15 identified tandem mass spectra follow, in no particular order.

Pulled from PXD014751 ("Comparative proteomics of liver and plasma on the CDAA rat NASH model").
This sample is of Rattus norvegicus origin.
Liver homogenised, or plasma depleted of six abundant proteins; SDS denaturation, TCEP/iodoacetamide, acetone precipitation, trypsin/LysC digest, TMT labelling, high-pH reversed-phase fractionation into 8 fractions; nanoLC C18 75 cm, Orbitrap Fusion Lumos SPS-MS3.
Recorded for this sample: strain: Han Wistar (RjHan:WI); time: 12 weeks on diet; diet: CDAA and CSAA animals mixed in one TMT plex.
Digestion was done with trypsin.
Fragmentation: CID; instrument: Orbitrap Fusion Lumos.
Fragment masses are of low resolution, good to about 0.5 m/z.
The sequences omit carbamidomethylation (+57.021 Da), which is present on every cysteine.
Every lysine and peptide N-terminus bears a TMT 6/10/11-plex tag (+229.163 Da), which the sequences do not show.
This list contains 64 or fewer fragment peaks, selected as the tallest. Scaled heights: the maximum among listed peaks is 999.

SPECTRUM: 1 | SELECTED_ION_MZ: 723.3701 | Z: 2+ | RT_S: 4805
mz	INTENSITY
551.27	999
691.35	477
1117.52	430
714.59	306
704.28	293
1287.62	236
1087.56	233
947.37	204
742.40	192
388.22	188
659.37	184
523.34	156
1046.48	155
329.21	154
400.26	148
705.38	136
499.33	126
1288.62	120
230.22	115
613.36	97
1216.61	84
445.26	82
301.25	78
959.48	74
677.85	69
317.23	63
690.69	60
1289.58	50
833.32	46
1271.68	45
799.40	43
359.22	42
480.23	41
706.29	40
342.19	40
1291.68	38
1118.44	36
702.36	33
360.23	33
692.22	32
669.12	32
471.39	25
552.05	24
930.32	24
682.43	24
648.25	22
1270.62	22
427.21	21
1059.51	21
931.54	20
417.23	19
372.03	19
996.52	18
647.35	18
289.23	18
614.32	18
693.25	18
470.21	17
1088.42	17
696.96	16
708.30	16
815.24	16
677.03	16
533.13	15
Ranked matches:
1) VAVNEGCQPSR (very high, 99%)
Precursor mass error: -2.7 ppm | Order not shown by the fragments: P9-S10
Interpreted peaks:
| m/z | ion |
|---|---|
| 301.25 | a1 |
| 329.21 | b1 |
| 342.19 | y3-NH3 |
| 359.22 | y3 |
| 400.26 | b2 |
| 471.39 | a3 |
| 499.33 | b3 |
| 613.36 | b4 |
| 614.32 | b4 13C |
| 704.28 | y6 |
| 705.38 | y6 13C |
| 714.59 | parent-H2O++ |
| 742.40 | b5 |
| 799.40 | b6 |
| 833.32 | y7 |
| 930.32 | y8-NH3 |
| 947.37 | y8 |
| 959.48 | b7 |
| 1046.48 | y9 |
| 1059.51 | a8 |
| 1087.56 | b8 |
| 1088.42 | b8 13C |
| 1117.52 | y10 |
| 1118.44 | y10 13C |
| 1271.68 | b10 |

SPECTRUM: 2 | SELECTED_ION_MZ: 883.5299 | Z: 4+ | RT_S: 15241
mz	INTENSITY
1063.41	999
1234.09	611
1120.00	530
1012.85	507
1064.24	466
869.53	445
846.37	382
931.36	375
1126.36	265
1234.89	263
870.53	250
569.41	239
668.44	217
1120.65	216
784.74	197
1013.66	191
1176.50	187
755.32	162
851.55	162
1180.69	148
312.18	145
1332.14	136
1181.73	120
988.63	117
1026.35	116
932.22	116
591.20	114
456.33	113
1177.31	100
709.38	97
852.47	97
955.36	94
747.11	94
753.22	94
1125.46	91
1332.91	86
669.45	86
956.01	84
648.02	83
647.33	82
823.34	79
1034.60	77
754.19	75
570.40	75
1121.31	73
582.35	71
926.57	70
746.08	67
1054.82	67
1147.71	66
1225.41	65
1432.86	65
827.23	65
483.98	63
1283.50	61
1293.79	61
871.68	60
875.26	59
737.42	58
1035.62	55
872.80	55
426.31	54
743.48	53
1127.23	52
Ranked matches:
1) LLIVSNPVDILTYVAWKISGFPKNR (high, 85%)
2) IIIVSNPVDILTYVAWKLSGFPKNR (very low, 10%)
I/L variants: identical fragment masses.
Precursor mass error: -2.6 ppm | Order not shown by the fragments: L1-L2, S5-N6, P7-V8, V14-A15, S19-F21, P22-R25
Interpreted peaks (best match):
| m/z | ion |
|---|---|
| 456.33 | b2 |
| 569.41 | b3 |
| 570.40 | b3 13C |
| 647.33 | b10++ |
| 668.44 | b4 |
| 669.45 | b4 13C |
| 709.38 | y14+++ |
| 737.42 | b5-H2O |
| 743.48 | y4 |
| 747.11 | y15+++ |
| 753.22 | y9++ |
| 784.74 | y16+++ |
| 846.37 | y10++ |
| 851.55 | b6-H2O |
| 869.53 | b6 |
| 870.53 | b6 13C |
| 931.36 | y12++ |
| 955.36 | y21+++ |
| 1012.85 | y13++ |
| 1034.60 | y7 |
| 1035.62 | y7 13C |
| 1063.41 | y14++ |
| 1120.00 | y15++ or b24+++ |
| 1147.71 | y8 |
| 1176.50 | y16++ |
| 1180.69 | b9 |
| 1181.73 | b9 13C |
| 1234.09 | y17++ |
| 1293.79 | b10 |
| 1332.14 | y19++ |

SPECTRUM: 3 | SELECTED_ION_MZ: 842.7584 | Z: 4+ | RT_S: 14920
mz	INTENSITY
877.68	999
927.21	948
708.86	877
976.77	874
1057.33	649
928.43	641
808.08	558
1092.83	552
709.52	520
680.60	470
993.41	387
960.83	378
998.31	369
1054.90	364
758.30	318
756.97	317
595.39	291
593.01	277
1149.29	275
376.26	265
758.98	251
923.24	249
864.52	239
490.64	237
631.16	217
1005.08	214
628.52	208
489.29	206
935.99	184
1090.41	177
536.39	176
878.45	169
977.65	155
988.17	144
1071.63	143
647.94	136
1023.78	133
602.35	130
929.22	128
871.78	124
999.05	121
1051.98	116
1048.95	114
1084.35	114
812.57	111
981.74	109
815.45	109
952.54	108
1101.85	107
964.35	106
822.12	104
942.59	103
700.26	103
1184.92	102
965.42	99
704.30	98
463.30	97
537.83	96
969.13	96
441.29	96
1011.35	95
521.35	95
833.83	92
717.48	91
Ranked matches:
1) VLLSVACVLAQEQLVVGVADKDLLK (very high, 99%)
Precursor mass error: -2.6 ppm | Order not shown by the fragments: V1-A6, C7-V8, D20-K21
Interpreted peaks:
| m/z | ion |
|---|---|
| 376.26 | y1 |
| 489.29 | y2 |
| 595.39 | y6++ |
| 602.35 | y3 |
| 680.60 | y8++ |
| 708.86 | y9++ |
| 717.48 | y4 |
| 756.97 | b12++ |
| 808.08 | y11++ |
| 812.57 | b6 |
| 864.52 | y12++ |
| 877.68 | b14++ |
| 927.21 | b15++ |
| 976.77 | b16++ |
| 993.41 | y14++ |
| 1005.08 | b17++ |
| 1054.90 | b18++ |
| 1057.33 | y15++ |
| 1071.63 | b8 |
| 1090.41 | b19++ |
| 1092.83 | y16++ |
| 1149.29 | y17++ |
| 1184.92 | b9 |

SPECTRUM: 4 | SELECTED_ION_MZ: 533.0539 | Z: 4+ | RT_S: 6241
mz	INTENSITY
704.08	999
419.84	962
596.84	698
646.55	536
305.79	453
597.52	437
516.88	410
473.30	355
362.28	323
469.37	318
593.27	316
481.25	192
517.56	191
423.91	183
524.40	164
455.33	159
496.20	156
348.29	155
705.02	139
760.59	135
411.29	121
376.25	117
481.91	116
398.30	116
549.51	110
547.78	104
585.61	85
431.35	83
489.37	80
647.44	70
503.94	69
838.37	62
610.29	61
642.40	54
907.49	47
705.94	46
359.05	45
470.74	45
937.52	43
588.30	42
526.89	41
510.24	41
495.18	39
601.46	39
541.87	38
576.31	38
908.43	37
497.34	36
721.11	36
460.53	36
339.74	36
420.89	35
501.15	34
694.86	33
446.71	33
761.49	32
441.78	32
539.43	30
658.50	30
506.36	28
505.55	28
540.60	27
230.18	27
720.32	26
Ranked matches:
1) EHNLDVCADKIK (very high, 99%)
Precursor mass error: -2.5 ppm | Order not shown by the fragments: E1-H2
Interpreted peaks:
| m/z | ion |
|---|---|
| 305.79 | b3++ |
| 362.28 | b4++ |
| 376.25 | y1 |
| 398.30 | y6+++ |
| 419.84 | b5++ |
| 423.91 | y3++ |
| 431.35 | y7+++ |
| 469.37 | b6++ |
| 481.25 | y4++ |
| 489.37 | y2 |
| 496.20 | b2 |
| 497.34 | b2 13C |
| 516.88 | y5++ |
| 547.78 | b10+++ |
| 549.51 | b7++ |
| 593.27 | b3-NH3 |
| 596.84 | y6++ |
| 610.29 | b3 |
| 642.40 | b9++ |
| 646.55 | y7++ |
| 704.08 | y8++ |
| 760.59 | y9++ |
| 838.37 | b5 |
| 937.52 | b6 |

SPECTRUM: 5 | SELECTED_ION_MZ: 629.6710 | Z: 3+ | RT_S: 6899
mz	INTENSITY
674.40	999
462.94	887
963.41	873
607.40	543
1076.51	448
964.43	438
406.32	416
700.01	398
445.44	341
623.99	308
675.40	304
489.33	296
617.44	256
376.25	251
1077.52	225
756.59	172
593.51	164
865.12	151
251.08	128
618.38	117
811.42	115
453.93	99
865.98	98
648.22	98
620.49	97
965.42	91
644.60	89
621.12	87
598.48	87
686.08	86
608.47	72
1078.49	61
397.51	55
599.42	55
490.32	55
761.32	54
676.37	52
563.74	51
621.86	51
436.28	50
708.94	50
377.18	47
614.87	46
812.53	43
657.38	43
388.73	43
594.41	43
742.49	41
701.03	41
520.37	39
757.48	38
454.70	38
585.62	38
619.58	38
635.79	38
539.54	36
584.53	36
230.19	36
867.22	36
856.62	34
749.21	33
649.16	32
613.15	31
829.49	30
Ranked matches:
1) CEELSDLHGQLK (very high, 99%)
Precursor mass error: -3.3 ppm | Order not shown by the fragments: C1-E3
Interpreted peaks:
| m/z | ion |
|---|---|
| 376.25 | y1 |
| 377.18 | y1 13C |
| 406.32 | y5++ |
| 462.94 | y6++ |
| 489.33 | y2 |
| 490.32 | y2 13C |
| 520.37 | y7++ |
| 563.74 | y8++ |
| 598.48 | b8-H2O++ |
| 607.40 | b8++ |
| 617.44 | y3 |
| 618.38 | y3 13C |
| 620.49 | y9++ |
| 623.99 | parent-H2O+++ |
| 635.79 | b9++ |
| 648.22 | b3 |
| 649.16 | b3 13C |
| 657.38 | y4-NH3 |
| 674.40 | y4 |
| 675.40 | y4 13C |
| 700.01 | b10++ |
| 756.59 | b11++ |
| 761.32 | b4 |
| 811.42 | y5 |
| 812.53 | y5 13C |
| 963.41 | b6 |
| 964.43 | b6 13C |
| 1076.51 | b7 |
| 1077.52 | b7 13C |

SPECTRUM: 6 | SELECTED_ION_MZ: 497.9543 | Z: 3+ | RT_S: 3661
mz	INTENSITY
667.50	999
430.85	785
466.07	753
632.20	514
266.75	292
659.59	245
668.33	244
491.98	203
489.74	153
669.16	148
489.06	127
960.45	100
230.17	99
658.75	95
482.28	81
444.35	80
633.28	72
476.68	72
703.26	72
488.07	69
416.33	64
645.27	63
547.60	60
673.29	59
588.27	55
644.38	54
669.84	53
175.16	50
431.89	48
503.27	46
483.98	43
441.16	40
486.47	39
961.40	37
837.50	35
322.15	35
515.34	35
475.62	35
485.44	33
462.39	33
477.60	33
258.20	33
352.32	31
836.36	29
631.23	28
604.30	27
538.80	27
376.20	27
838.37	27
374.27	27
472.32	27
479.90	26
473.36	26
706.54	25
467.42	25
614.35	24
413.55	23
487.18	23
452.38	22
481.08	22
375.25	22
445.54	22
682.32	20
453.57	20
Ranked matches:
1) SVSEAQEKR (very high, 99%)
Precursor mass error: -3.2 ppm | Order not shown by the fragments: Q6-E7
Interpreted peaks:
| m/z | ion |
|---|---|
| 175.16 | y1 |
| 266.75 | y2++ |
| 430.85 | y5++ |
| 491.98 | parent-H2O+++ |
| 503.27 | b3 |
| 538.80 | y7++ |
| 588.27 | y8++ |
| 632.20 | b4 |
| 633.28 | b4 13C |
| 659.59 | b8++ |
| 703.26 | b5 |
| 960.45 | b7 |
| 961.40 | b7 13C |

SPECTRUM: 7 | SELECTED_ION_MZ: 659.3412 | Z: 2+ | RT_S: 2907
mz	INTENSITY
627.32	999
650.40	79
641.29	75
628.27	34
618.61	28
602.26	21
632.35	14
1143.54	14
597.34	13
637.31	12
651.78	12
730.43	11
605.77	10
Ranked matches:
1) SALTQHM[Oxidation]ER (high, 90%)
Precursor mass error: -2.4 ppm | Order not shown by the fragments: S1-T4, H6-E8
Interpreted peaks:
| m/z | ion |
|---|---|
| 602.26 | b4 |
| 650.40 | parent-H2O++ |
| 730.43 | b5 |
| 1143.54 | b8 |

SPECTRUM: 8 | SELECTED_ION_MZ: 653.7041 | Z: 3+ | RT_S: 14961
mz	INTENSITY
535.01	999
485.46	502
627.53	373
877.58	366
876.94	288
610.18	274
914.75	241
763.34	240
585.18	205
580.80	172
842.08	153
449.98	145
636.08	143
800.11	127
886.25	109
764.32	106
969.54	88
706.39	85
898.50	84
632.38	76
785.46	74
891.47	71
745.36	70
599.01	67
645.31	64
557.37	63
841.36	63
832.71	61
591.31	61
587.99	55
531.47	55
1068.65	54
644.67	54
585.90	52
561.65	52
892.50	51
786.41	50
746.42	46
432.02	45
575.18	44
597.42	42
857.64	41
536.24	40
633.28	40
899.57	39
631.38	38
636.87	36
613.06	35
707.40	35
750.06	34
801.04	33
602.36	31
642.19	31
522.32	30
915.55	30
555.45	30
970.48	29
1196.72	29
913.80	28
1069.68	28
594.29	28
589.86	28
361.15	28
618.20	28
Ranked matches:
1) IEIEAIAVQGPFTTAGL (high, 90%)
Precursor mass error: -1.2 ppm | Order not shown by the fragments: I1-A5, P11-T13, T14-A15
Interpreted peaks:
| m/z | ion |
|---|---|
| 361.15 | y4 |
| 449.98 | b6++ |
| 485.46 | b7++ |
| 535.01 | b8++ |
| 557.37 | a3 |
| 591.31 | y6-H2O |
| 627.53 | b10++ |
| 706.39 | y7 |
| 707.40 | y7 13C |
| 745.36 | y8-H2O |
| 763.34 | y8 |
| 764.32 | y8 13C |
| 785.46 | b5 |
| 800.11 | b13++ |
| 876.94 | b15-H2O++ |
| 886.25 | b15++ |
| 891.47 | y9 |
| 892.50 | y9 13C |
| 898.50 | b6 |
| 899.57 | b6 13C |
| 914.75 | b16++ |
| 969.54 | b7 |
| 970.48 | b7 13C |
| 1068.65 | b8 |
| 1069.68 | b8 13C |
| 1196.72 | b9 |

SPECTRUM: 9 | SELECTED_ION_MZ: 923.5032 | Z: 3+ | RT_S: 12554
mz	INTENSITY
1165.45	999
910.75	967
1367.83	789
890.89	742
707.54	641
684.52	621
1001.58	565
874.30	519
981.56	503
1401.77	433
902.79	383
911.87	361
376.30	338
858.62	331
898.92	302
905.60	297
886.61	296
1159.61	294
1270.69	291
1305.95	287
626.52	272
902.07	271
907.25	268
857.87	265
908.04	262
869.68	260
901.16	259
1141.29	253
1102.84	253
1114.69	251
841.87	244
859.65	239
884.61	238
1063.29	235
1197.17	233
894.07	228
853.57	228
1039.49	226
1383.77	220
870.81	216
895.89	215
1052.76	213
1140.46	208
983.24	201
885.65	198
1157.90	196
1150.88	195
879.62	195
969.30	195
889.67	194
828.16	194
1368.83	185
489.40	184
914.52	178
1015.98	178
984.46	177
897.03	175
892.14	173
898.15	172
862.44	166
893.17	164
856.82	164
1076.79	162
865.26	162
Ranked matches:
1) LDLSNNDISSLPCSLGNLHLK (very high, 99%)
Precursor mass error: -2.4 ppm | Order not shown by the fragments: L1-N6, S9-L11, P12-L15, N17-L18
Interpreted peaks:
| m/z | ion |
|---|---|
| 376.30 | y1 |
| 489.40 | y2 |
| 626.52 | y3 |
| 684.52 | y10++ |
| 828.16 | y13++ |
| 853.57 | y5 |
| 884.61 | y14++ |
| 886.61 | b6 |
| 910.75 | y6 |
| 911.87 | y6 13C |
| 1001.58 | b7 |
| 1063.29 | b18-H2O++ |
| 1114.69 | b8 |
| 1197.17 | b20++ |
| 1270.69 | y9 or b10-H2O |
| 1367.83 | y10 |
| 1368.83 | y10 13C |
| 1383.77 | b11-H2O |
| 1401.77 | b11 |

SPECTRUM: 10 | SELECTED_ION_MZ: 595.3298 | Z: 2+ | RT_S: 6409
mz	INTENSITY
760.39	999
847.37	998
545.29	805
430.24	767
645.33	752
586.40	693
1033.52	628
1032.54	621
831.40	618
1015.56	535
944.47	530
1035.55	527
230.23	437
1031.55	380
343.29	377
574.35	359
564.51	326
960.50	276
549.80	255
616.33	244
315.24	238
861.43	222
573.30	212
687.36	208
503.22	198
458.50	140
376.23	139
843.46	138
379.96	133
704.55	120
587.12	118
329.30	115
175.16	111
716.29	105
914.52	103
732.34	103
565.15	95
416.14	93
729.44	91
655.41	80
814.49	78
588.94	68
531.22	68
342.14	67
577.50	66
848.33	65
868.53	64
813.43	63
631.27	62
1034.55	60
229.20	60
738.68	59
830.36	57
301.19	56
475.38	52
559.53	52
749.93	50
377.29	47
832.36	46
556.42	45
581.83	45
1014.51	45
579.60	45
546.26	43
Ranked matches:
1) ICAGEALAR (very high, 99%)
Precursor mass error: -3.1 ppm | Order not shown by the fragments: none
Interpreted peaks:
| m/z | ion |
|---|---|
| 175.16 | y1 |
| 229.20 | y2-NH3 |
| 315.24 | a1 |
| 342.14 | y3-NH3 |
| 343.29 | b1 |
| 430.24 | y4 |
| 475.38 | a2 |
| 503.22 | b2 |
| 556.42 | b3-H2O |
| 574.35 | b3 |
| 586.40 | parent-H2O++ |
| 616.33 | y6 |
| 631.27 | b4 |
| 687.36 | y7 |
| 732.34 | a5 |
| 760.39 | b5 |
| 813.43 | b6-H2O |
| 830.36 | y8-NH3 |
| 831.40 | b6 |
| 832.36 | b6 13C |
| 847.37 | y8 |
| 848.33 | y8 13C |
| 944.47 | b7 |
| 1015.56 | b8 |

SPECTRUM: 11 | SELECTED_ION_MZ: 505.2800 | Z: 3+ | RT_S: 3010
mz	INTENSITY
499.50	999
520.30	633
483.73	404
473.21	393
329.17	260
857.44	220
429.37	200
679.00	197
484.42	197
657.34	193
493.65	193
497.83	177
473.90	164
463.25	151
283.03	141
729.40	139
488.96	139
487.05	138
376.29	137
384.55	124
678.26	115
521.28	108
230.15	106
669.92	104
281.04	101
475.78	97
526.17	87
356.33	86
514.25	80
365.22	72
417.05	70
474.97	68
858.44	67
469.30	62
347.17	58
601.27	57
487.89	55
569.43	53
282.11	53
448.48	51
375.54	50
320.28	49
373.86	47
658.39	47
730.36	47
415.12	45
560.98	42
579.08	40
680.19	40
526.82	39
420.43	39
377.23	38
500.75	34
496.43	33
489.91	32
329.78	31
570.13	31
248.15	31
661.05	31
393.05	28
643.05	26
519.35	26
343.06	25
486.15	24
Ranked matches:
1) FHSQQHGSK (very high, 99%)
Precursor mass error: -1.4 ppm | Order not shown by the fragments: none
Interpreted peaks:
| m/z | ion |
|---|---|
| 329.17 | y4++ |
| 356.33 | b4-H2O++ |
| 365.22 | b4++ |
| 376.29 | y1 |
| 429.37 | b5++ |
| 463.25 | y2 |
| 488.96 | b6-H2O++ |
| 497.83 | b6++ |
| 499.50 | parent-H2O+++ |
| 500.75 | y7++ |
| 514.25 | b2 |
| 520.30 | y3 |
| 521.28 | y3 13C |
| 526.17 | b7++ |
| 569.43 | y8++ |
| 601.27 | b3 |
| 657.34 | y4 |
| 658.39 | y4 13C |
| 729.40 | b4 |
| 730.36 | b4 13C |
| 857.44 | b5 |
| 858.44 | b5 13C |

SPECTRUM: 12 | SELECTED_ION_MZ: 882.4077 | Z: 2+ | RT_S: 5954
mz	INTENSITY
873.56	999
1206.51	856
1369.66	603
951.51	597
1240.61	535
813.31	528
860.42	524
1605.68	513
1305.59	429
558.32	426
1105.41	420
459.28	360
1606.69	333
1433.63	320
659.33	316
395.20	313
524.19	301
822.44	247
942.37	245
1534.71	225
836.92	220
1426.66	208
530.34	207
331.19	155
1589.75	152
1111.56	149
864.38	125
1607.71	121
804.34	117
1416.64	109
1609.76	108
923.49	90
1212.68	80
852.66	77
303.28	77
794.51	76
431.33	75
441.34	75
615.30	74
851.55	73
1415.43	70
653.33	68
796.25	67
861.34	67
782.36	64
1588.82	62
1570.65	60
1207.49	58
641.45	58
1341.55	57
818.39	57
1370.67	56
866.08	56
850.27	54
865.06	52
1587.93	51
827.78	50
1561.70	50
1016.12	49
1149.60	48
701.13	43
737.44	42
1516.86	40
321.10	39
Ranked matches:
1) TQVTYECEEGYR (very high, 99%)
Precursor mass error: -1.5 ppm | Order not shown by the fragments: none
Interpreted peaks:
| m/z | ion |
|---|---|
| 303.28 | a1 |
| 321.10 | y2-NH3 |
| 331.19 | b1 |
| 395.20 | y3 |
| 431.33 | a2 |
| 441.34 | b2-H2O |
| 459.28 | b2 |
| 524.19 | y4 |
| 530.34 | a3 |
| 558.32 | b3 |
| 641.45 | b4-H2O |
| 653.33 | y5 |
| 659.33 | b4 |
| 794.51 | a5 |
| 796.25 | y6-NH3 |
| 804.34 | b5-H2O |
| 813.31 | y6 |
| 822.44 | b5 |
| 873.56 | parent-H2O++ |
| 923.49 | a6 |
| 942.37 | y7 |
| 951.51 | b6 |
| 1105.41 | y8 |
| 1111.56 | b7 |
| 1206.51 | y9 |
| 1207.49 | y9 13C |
| 1212.68 | a8 |
| 1240.61 | b8 |
| 1305.59 | y10 |
| 1341.55 | a9 |
| 1369.66 | b9 |
| 1370.67 | b9 13C |
| 1416.64 | y11-NH3 |
| 1426.66 | b10 |
| 1433.63 | y11 |
| 1561.70 | a11 |
| 1589.75 | b11 |

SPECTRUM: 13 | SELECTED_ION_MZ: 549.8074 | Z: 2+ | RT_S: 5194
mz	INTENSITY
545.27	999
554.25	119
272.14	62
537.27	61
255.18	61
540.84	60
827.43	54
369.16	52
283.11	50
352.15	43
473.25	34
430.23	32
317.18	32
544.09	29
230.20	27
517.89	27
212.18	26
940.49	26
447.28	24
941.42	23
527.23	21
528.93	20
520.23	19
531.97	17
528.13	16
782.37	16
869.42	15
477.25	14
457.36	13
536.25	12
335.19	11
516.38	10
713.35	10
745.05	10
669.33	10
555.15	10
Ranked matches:
1) SLDPANPR (very high, 99%)
Precursor mass error: -2.7 ppm | Order not shown by the fragments: P4-A5, P7-R8
Interpreted peaks:
| m/z | ion |
|---|---|
| 255.18 | y2-NH3 |
| 272.14 | y2 |
| 317.18 | b1 |
| 369.16 | y3-NH3 |
| 430.23 | b2 |
| 527.23 | b3-H2O |
| 537.27 | y5-NH3 |
| 540.84 | parent-H2O++ |
| 545.27 | b3 |
| 554.25 | y5 |
| 555.15 | y5 13C |
| 713.35 | b5 |
| 827.43 | b6 |

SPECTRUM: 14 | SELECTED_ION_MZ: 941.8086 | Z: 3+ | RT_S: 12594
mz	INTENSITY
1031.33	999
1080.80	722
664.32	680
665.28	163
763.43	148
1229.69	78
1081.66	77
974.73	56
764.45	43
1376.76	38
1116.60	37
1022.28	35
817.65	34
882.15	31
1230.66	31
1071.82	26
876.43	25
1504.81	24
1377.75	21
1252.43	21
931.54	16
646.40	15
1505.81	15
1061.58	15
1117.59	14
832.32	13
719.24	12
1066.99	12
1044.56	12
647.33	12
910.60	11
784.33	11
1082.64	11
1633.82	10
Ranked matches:
1) LLGQCDAEIFQEEGQIVPTYQR (high, 90%)
Precursor mass error: -2.6 ppm | Order not shown by the fragments: L1-E8, G14-Q15, P18-R22
Interpreted peaks:
| m/z | ion |
|---|---|
| 664.32 | y5 |
| 665.28 | y5 13C |
| 763.43 | y6 |
| 764.45 | y6 13C |
| 817.65 | b12++ |
| 876.43 | y7 |
| 882.15 | b13++ |
| 974.73 | b15++ |
| 1022.28 | b16-H2O++ |
| 1031.33 | b16++ |
| 1061.58 | y9 |
| 1080.80 | b17++ |
| 1116.60 | b8 |
| 1117.59 | b8 13C |
| 1229.69 | b9 |
| 1230.66 | b9 13C |
| 1376.76 | b10 |
| 1377.75 | b10 13C |
| 1504.81 | b11 |
| 1505.81 | b11 13C |
| 1633.82 | b12 |

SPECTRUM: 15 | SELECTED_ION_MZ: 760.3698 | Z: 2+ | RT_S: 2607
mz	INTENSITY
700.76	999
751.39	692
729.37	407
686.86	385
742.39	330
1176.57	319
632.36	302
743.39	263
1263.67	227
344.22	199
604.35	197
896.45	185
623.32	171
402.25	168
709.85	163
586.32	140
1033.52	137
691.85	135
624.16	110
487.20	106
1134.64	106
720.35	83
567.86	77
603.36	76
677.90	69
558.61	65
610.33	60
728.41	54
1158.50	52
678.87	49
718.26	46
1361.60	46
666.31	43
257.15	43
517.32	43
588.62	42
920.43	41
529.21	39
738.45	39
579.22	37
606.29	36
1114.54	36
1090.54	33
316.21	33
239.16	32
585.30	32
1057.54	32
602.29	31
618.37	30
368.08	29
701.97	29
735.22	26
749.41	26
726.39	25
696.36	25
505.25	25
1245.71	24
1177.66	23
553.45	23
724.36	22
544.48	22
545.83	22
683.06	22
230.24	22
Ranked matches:
1) NPPQTEHTEHT (very high, 99%)
Precursor mass error: -1.0 ppm | Order not shown by the fragments: P2-Q4, T5-E6
Interpreted peaks:
| m/z | ion |
|---|---|
| 239.16 | y2-H2O |
| 257.15 | y2 |
| 316.21 | a1 |
| 344.22 | b1 |
| 487.20 | y4 |
| 606.29 | y5-H2O |
| 623.32 | b9-H2O++ |
| 632.36 | b9++ |
| 666.31 | b4 |
| 691.85 | b10-H2O++ |
| 700.76 | b10++ |
| 735.22 | y6-H2O |
| 749.41 | b5-H2O |
| 751.39 | parent-H2O++ |
| 896.45 | b6 |
| 1033.52 | b7 |
| 1134.64 | b8 |
| 1158.50 | y10-H2O |
| 1176.57 | y10 |
| 1177.66 | y10 13C |
| 1245.71 | b9-H2O |
| 1263.67 | b9 |